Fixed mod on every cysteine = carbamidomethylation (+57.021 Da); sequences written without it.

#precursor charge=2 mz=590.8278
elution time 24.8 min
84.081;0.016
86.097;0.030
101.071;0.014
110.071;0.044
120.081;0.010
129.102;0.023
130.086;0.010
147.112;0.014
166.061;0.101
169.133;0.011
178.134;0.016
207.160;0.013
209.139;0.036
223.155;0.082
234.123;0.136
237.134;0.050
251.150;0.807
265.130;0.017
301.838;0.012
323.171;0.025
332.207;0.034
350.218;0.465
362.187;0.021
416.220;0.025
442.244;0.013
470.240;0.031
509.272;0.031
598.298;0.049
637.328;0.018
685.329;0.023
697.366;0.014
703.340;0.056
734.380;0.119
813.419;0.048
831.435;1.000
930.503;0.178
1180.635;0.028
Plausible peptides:
* LHVPPQFQSK, probability 0.99
Modifications: none
Elemental formula: C55H85N15O14
Monoisotopic mass: 1179.6400 Da
Intensity explained: 88%
Backbone bonds with an ion: 6 of 9
Source protein: Uncharacterized protein (SMACR_01267, A0A8S9A063)
Protein positions: 557-566
Protein's organism: Sordaria macrospora
Observed mass: 1179.641 Da
Order not shown by the fragments: L1-H2, F7-S9
Explained peaks: 147.112 y1, 509.272 y4, 637.328 y5, 734.380 y6, 831.435 y7, 416.220 y7²⁺, 930.503 y8, 251.150 b2, 350.218 b3, 129.102 y1-H2O, 130.086 y1-NH3, 813.419 y7-H2O, 332.207 b3-H2O, 223.155 a2, 209.139 internal-HV-CO, 237.134 internal-HV, 323.171 internal-PPQ, 470.240 internal-PPQF, 598.298 internal-PPQFQ, 685.329 internal-PPQFQS, 84.081 imm(K-NH3), 86.097 imm(L/I), 101.071 imm(Q), 110.071 imm(H), 120.081 imm(F)

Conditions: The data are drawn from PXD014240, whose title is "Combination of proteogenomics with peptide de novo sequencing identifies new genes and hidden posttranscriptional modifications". The biological source of the sample is Sordaria macrospora. Conditions of this sample: strain: R19027 (wild type); genotype: wild type; genome: PRJNA391581; material: mycelium; time: 7 days; medium: BMM liquid medium; method: trypsin digestion, pH 8. Peptides were produced with trypsin as the protease.